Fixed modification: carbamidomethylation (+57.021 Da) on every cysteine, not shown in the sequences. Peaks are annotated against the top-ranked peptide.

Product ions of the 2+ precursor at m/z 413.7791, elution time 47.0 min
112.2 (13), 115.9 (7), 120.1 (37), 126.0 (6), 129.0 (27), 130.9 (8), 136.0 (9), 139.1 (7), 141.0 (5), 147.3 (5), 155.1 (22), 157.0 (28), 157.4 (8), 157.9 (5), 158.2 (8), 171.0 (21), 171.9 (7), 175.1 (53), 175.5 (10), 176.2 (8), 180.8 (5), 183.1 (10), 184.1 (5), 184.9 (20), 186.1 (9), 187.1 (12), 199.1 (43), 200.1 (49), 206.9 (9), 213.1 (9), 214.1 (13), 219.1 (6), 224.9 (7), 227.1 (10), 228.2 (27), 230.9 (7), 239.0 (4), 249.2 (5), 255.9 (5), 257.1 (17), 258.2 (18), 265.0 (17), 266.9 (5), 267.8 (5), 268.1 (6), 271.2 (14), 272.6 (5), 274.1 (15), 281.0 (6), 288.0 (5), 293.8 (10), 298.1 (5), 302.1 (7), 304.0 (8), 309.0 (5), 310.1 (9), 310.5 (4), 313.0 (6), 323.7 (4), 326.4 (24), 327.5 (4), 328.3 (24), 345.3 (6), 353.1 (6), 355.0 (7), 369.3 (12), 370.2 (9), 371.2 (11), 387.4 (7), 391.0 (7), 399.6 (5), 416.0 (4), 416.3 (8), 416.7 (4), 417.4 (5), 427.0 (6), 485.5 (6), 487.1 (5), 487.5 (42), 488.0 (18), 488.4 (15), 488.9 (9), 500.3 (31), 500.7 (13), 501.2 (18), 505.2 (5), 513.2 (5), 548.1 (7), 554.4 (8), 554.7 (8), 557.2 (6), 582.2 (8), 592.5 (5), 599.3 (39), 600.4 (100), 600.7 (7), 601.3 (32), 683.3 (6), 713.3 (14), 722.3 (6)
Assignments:
| m/z | ion |
|---|---|
| 175.1 | y1 +R |
| 274.1 | y2 +V |
| 500.3 | y4 +LL |
| 599.3 | y5 +V |
| 228.2 | b2 +NL |
| 157.0 | y1-H2O |
| 257.1 | y2-NH3 |
| 369.3 | y3-H2O |
| 310.1 | b3-NH3 |
| 200.1 | a2 |
Top candidate: NLVLLVR - 65% / none of these - 35%

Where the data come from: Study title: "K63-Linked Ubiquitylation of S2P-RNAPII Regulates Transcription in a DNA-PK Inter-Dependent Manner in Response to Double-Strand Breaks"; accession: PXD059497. Sample organism: Homo sapiens. Sample conditions: strain: U2OS; material: cell lysate immunoprecipitate; treatment: neocarzinostatin; time: 2 h; antibody: control IgG; extract: immunoprecipitation, on-bead digestion. enzyme=trypsin. Acquisition details: instrument Orbitrap Fusion Lumos, fragmentation HCD. Fragments were measured at unit resolution, so match them within 0.5 m/z.